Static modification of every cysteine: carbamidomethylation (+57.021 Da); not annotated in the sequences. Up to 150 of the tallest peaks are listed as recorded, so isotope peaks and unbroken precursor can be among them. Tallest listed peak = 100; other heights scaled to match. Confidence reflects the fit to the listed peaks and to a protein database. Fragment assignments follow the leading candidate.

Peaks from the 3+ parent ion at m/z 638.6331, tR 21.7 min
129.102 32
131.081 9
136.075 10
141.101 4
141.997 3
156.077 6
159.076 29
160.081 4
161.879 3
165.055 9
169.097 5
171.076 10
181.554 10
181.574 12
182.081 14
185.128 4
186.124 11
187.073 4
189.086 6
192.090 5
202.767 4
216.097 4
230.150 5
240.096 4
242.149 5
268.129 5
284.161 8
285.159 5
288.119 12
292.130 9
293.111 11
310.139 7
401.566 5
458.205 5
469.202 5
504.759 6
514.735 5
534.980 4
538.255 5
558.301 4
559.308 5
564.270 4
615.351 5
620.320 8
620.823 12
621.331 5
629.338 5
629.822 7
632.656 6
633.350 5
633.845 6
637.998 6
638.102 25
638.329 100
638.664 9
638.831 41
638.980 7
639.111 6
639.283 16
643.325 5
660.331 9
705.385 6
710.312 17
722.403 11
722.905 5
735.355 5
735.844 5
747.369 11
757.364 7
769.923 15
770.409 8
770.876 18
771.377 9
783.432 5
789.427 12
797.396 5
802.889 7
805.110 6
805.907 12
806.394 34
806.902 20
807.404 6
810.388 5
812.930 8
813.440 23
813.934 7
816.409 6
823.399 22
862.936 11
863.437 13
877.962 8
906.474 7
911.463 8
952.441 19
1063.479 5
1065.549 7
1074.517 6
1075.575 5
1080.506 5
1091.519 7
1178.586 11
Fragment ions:
182.081 → y1
310.139 → y2
710.312 → y5
823.399 → y6
952.441 → y7
1080.506 → y8
660.331 → b7
747.369 → b8
1091.519 → b11
802.889 → b15^2
292.130 → y2-H2O
293.111 → y2-NH3
1063.479 → y8-NH3
136.075 → imm(Y)
First choice: KQTTGSGSSQELDREQY 0.99
Modifications: none
Monoisotopic mass: 1912.8763 Da
Precursor mass error: +0.6 ppm
Bonds covered: 8 of 16
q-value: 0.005
Protein match: Regulating synaptic membrane exocytosis protein 1 (RIMS1, Q86UR5)
Protein positions: 1303-1319
Order taken from the database: K1-G7, D13-E15

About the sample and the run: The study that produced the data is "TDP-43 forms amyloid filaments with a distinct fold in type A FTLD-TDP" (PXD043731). Species: Homo sapiens. The protease here was chymotrypsin. Instrument used: Orbitrap Eclipse. Fragmentation used: HCD.